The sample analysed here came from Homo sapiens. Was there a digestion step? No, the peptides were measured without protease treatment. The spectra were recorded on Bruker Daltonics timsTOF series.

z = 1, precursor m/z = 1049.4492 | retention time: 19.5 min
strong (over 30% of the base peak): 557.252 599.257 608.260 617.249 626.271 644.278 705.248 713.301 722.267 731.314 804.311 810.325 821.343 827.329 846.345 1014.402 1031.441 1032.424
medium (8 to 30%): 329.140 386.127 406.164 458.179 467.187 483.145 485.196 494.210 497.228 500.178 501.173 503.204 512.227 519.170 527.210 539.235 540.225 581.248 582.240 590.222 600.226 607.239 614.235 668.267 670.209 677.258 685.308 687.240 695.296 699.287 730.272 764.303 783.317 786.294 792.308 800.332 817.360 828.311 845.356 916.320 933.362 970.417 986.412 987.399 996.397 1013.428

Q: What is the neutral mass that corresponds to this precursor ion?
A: The calculation (m/z − 1.00728) × 1 returns 1048.442 Da.

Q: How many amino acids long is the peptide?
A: 9 residues.

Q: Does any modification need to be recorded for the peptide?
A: No modification to report.

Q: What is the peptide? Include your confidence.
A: EVVDNSSNW
Probability correct: 99%

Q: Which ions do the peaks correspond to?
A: 329.140 int(VDN), 406.164 y3, 539.235 b5-H2O, 540.225 b5-NH3, 557.252 b5, 590.222 y5-NH3, 607.239 y5, 626.271 b6-H2O, 644.278 b6, 705.248 y6-NH3, 713.301 b7-H2O, 722.267 y6, 731.314 b7, 804.311 y7-NH3, 817.360 a8, 821.343 y7, 845.356 b8, 1031.441 p-H2O, 1032.424 p-NH3

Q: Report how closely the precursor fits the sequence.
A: m/z (calc) = 1049.4534; error = -4.0 ppm.

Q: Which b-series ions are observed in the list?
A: b5, b6, b7 and b8.

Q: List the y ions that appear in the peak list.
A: y3, y5, y6 and y7.

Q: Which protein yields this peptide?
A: Trafficking protein particle complex subunit 10 (TRAPPC10, P48553), residues 1115 to 1123.